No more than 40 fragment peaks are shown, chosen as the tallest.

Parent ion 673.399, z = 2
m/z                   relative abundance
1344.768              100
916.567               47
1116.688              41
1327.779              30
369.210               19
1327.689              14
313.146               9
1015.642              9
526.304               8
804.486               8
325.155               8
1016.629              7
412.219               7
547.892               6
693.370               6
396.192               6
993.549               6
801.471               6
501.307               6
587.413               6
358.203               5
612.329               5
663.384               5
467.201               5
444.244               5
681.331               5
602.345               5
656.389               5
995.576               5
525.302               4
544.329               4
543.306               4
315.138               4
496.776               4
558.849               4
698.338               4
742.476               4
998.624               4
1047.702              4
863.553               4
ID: TQTVLSELK[+86.0368]LK (0.75); or TQTVLSELKLK[+86.0368] (0.10)
The site of the modification is ambiguous.
Organism: Mus musculus
Peaks accounted for, assuming the first: [(412.219, "b4-H2O+"), (525.302, "b5-H2O+"), (558.849, "y9++"), (587.413, "y4+"), (612.329, "b6-H2O+"), (916.567, "y7+"), (1015.642, "y8+"), (1116.688, "y9+")]

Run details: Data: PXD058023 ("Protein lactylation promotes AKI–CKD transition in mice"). Sample from Mus musculus. The sample: material: kidney. Digestion was done with trypsin. Spectrometer: timsTOF Pro. Fragments with a clear isotope pattern were recalculated as singly charged ions.